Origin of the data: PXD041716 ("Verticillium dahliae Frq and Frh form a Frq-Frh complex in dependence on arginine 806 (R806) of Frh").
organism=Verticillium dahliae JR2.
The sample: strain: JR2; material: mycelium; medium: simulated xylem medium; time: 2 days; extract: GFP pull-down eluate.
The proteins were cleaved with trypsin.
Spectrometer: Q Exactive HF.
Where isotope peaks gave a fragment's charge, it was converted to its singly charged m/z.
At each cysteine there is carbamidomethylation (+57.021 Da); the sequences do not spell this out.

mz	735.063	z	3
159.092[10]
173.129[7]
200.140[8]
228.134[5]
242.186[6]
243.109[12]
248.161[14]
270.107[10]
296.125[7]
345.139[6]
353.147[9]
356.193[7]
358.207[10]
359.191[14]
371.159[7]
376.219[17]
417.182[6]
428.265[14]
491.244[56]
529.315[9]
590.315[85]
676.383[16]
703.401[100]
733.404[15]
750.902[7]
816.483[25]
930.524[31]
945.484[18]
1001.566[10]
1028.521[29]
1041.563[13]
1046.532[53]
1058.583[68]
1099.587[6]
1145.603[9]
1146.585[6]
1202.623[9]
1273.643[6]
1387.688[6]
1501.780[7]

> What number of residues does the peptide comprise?
Its length is 20 residues.

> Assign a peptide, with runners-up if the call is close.
KIWTFGPDTVGANLLVDQTK [very high]

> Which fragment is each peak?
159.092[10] [W immonium]
173.129[7] [none]
200.140[8] [int(NL-CO)]
228.134[5] [int(NL)]
242.186[6] [b2+]
243.109[12] [int(GAN)]
248.161[14] [y2+]
270.107[10] [int(GPD)]
296.125[7] [none]
345.139[6] [int(DQT)]
353.147[9] [none]
356.193[7] [int(GANL)]
358.207[10] [y3-H2O+]
359.191[14] [y3-NH3+]
371.159[7] [int(GPDT)]
376.219[17] [y3+]
417.182[6] [none]
428.265[14] [b3+]
491.244[56] [y4+]
529.315[9] [b4+]
590.315[85] [y5+]
676.383[16] [b5+]
703.401[100] [y6+]
733.404[15] [b6+]
750.902[7] [b14++]
816.483[25] [y7+]
930.524[31] [y8+]
945.484[18] [b8+]
1001.566[10] [y9+]
1028.521[29] [b9-H2O+]
1041.563[13] [y10-NH3+]
1046.532[53] [b9+]
1058.583[68] [y10+]
1099.587[6] [none]
1145.603[9] [b10+]
1146.585[6] [none]
1202.623[9] [b11+]
1273.643[6] [none]
1387.688[6] [b13+]
1501.780[7] [none]

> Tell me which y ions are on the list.
y2, y3, y4, y5, y6, y7, y8, y9 and y10.

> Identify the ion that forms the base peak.
mz=703.401; ion=y6+; description=the last 6 residues (LVDQTK), charge 1+

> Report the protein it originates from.
Elongation factor 2 (BJF96_g2398, A0A2J8CTE7), residues 633 to 652.

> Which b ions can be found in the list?
b2, b3, b4, b5, b6, b8, b9, b10, b11, b13 and b14.